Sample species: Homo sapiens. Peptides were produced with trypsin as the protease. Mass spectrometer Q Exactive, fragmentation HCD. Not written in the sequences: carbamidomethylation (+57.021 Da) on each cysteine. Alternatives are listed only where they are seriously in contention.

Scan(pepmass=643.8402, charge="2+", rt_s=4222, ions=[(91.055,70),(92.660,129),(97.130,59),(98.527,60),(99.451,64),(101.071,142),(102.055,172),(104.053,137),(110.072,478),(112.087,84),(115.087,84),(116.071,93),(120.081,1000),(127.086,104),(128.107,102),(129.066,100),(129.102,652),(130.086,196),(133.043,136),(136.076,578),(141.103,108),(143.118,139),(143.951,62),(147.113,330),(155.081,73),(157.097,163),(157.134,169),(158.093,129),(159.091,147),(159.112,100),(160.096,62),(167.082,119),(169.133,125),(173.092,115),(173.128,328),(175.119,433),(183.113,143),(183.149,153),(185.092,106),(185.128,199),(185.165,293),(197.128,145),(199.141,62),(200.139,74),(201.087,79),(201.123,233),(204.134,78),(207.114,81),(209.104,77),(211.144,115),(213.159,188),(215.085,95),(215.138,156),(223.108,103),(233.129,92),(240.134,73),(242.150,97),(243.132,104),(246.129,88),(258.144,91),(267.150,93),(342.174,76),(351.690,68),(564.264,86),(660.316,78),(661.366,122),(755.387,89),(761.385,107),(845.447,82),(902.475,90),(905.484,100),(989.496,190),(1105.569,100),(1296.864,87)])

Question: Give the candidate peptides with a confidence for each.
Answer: SLPSGPSPEIFR, high

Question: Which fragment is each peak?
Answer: 102.055: E immonium, 112.087: R-NH3 immonium, 120.081: F immonium, 158.093: y1-NH3, 173.128: a2, 175.119: y1, 183.113: b2-H2O, 201.123: b2, 661.366: y5, 845.447: y7, 902.475: y8, 989.496: y9